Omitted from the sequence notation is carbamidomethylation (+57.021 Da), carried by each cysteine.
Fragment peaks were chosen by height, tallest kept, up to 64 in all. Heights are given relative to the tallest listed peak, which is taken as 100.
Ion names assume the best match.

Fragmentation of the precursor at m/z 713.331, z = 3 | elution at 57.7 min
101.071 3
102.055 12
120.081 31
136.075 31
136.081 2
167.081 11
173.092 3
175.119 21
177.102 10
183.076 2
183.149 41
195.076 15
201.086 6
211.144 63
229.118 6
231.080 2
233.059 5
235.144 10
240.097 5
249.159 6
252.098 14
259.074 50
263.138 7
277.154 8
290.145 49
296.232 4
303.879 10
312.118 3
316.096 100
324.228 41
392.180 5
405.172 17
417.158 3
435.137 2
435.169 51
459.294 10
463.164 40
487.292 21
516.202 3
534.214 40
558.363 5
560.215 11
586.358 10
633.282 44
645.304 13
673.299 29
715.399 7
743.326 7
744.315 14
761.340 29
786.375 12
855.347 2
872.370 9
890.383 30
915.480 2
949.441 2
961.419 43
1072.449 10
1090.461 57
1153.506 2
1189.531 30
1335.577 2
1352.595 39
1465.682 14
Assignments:
- 175.12: y1+
- 290.15: y2+
- 405.17: y3+
- 534.21: y4+
- 633.28: y5+
- 761.34: y6+
- 890.38: y7+
- 961.42: y8+
- 1090.46: y9+
- 1189.53: y10+
- 1352.60: y11+
- 1465.68: y12+
- 259.07: b2+
- 316.10: b3+
- 463.16: b4+
- 560.22: b5+
- 673.30: b6+
- 949.44: b8+
- 516.20: y4-H2O+
- 743.33: y6-H2O+
- 744.32: y6-NH3+
- 872.37: y7-H2O+
- 1072.45: y9-H2O+
- 1335.58: y11-NH3+
- 195.08: b2-CH4SO+
- 252.10: b3-CH4SO+
- 231.08: a2+
- 435.17: a4+
- 645.30: a6+
- 173.09: int EA-CO
- 183.08: int EA-H2O
- 183.15: int PL-CO
- 201.09: int EA
- 211.14: int PL
- 229.12: int VE
- 235.14: int YV-CO
- 249.16: int IY-CO
- 263.14: int YV
- 277.15: int IY
- 324.23: int PLI
- 392.18: int YVE
- 487.29: int PLIY
- 586.36: int PLIYV
- 715.40: int PLIYVE
- 101.07: immonium Q
- 102.06: immonium E
- 120.08: immonium F
- 136.08: immonium Y
Candidate: [Gln->pyro-Glu]-QM[Oxidation]GFPLIYVEAEQVEDDR (99%)
Mods: cyclisation to pyroglutamate on the N-terminus and oxidation on M2
Organism: Homo sapiens
Residues the ladder does not order: Q1-M2

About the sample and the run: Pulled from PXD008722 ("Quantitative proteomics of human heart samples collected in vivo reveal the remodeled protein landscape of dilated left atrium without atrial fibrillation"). Species sampled: Homo sapiens. Proteins were cut into peptides with trypsin. Measured on Q Exactive (HCD).